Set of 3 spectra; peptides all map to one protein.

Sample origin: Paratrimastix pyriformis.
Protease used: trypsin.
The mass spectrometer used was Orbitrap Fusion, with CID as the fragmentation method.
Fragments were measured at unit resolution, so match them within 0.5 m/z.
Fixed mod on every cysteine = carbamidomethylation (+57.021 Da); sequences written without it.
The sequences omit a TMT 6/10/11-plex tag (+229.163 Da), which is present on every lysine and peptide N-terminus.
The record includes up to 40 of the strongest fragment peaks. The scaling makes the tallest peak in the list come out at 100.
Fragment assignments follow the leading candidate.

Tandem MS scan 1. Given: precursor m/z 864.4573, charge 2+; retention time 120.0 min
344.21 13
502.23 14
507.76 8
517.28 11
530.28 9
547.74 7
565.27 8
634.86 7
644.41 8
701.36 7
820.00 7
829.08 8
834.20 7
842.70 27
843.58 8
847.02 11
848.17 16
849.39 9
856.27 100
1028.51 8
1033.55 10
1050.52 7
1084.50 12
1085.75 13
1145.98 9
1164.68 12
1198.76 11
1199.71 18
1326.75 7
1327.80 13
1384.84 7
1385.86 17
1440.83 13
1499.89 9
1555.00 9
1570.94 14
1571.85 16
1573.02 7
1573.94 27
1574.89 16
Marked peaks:
  344.21 b1
  502.23 a2
  530.28 b2
  565.27 y4
  644.41 b3
  701.36 b4
  848.17 b5
  856.27 precursor-NH3^2
  1033.55 b7-NH3
  1050.52 b7
  1084.50 y9
  1198.76 y10
  1326.75 b9
  1384.84 y11
Assignment: NWNGFTTLYINR
Estimated probability: 99%
Other possibilities: none

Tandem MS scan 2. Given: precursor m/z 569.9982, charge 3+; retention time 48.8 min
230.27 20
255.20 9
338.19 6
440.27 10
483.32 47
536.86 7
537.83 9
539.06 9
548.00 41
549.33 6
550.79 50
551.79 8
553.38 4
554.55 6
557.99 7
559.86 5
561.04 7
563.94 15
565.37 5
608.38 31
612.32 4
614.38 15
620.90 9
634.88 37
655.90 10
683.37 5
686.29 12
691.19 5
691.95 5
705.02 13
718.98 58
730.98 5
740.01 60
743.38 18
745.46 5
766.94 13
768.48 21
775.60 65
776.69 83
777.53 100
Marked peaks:
  255.20 y2-NH3
  440.27 y4
  483.32 y7^2
  548.00 y8^2
  550.79 b6^2
  608.38 y6
  612.32 y9^2
  614.38 b4
  634.88 b8^2
  655.90 y10^2
  683.37 b9^2
  718.98 b10^2
  743.38 b5
Assignment: PASEEKPAPAPR
Estimated probability: 99%
Other possibilities: none

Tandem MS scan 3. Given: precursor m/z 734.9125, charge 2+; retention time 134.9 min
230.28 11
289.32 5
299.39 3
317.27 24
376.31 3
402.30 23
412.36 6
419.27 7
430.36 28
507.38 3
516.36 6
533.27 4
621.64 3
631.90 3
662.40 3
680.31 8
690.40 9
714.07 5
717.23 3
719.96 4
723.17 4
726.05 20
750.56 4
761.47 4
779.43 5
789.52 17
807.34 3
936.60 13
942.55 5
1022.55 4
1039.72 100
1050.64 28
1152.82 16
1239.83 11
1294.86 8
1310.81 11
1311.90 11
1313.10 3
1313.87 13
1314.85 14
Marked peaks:
  289.32 a1
  317.27 b1
  402.30 y3-NH3 or a2
  412.36 b2-H2O
  419.27 y3
  430.36 b2
  516.36 y4-NH3
  533.27 y4
  680.31 y5
  690.40 b4
  726.05 precursor-H2O^2
  779.43 y6
  789.52 b5
  936.60 b6
  942.55 y7
  1039.72 y8
  1050.64 b7
  1152.82 y9
  1294.86 b9
Assignment: SLPYVFNPFR
Estimated probability: 99%
Other possibilities: none

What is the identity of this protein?
Alpha/beta-glucosidase agdc (PAPYR_7797, A0ABQ8UG69).

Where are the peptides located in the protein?
PASEEKPAPAPR (36-47), SLPYVFNPFR (241-250), NWNGFTTLYINR (364-375).

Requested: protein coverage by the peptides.
34 of the 619 residues, or 5%.